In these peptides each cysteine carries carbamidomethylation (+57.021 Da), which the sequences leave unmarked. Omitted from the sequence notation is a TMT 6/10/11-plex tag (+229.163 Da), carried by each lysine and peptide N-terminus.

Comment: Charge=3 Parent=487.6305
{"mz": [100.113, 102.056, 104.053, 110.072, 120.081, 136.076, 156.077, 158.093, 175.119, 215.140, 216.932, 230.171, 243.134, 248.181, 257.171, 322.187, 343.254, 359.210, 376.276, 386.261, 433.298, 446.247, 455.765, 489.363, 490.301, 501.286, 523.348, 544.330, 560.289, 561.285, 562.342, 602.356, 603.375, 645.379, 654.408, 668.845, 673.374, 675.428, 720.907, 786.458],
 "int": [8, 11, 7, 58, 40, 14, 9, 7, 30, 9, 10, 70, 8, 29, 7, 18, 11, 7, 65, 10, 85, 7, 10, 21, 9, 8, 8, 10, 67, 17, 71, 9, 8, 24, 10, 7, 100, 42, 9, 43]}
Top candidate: SENLLLEGK
Posterior probability: 99%
Error: +3.1 ppm; Bonds covered: 7 of 8; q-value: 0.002; Neutral mass: 1459.870 Da; Residues the ladder does not order: S1-E2
Interpreted peaks:
673.37: b4
433.30: y2
562.34: y3
230.17: whole tag
560.29: b3
376.28: y1
786.46: b5
675.43: y4
645.38: a4
102.06: immonium E
544.33: y3-H2O
215.14: internal LE-CO
243.13: internal LE
446.25: b2

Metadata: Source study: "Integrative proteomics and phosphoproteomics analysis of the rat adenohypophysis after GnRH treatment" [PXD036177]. The origin of the sample is Rattus norvegicus. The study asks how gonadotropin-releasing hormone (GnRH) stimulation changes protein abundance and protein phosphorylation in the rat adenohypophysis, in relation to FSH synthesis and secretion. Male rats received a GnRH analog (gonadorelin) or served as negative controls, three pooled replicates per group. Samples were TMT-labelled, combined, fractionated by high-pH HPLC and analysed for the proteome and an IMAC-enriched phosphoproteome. Experimental condition: material: adenohypophysis; multiplexed conditions: negative control and GnRH (gonadorelin) treated. The protein sample was treated with trypsin for digestion. Fragmentation was carried out by HCD, with Q Exactive HF as the instrument.